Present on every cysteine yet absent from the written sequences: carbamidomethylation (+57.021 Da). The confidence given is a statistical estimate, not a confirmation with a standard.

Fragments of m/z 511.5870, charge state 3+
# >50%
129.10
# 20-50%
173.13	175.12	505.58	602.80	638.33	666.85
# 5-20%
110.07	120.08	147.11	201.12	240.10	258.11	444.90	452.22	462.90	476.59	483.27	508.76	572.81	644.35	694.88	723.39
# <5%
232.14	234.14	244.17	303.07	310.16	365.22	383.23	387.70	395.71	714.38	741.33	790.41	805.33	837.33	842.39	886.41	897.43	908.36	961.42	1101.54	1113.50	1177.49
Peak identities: 175.12 = y1, 505.58 = p-H2O+++, 638.33 = y11++, 508.76 = y9++, 572.81 = y10++, 452.22 = y8++, 240.10 = b2-H2O, 258.11 = b2, 387.70 = y7++, 886.41 = y8-NH3
Match: EQMKIEAAERGDR
Match probability: 0.99
Competing matches: none in contention
Modifications: none; Molecular formula: C61H105N21O23S; Calculated mass: 1531.7413 Da; Mass error: -1.4 ppm; Share of listed intensity explained: 28%; Cleavages seen: 6 of 12; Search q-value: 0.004; Species: Homo sapiens; Order not shown by the fragments: E1-Q2, A7-D12

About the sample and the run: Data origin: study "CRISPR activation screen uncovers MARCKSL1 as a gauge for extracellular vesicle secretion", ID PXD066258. Source species: Homo sapiens. Proteolysis: trypsin. The method of fragmentation was HCD.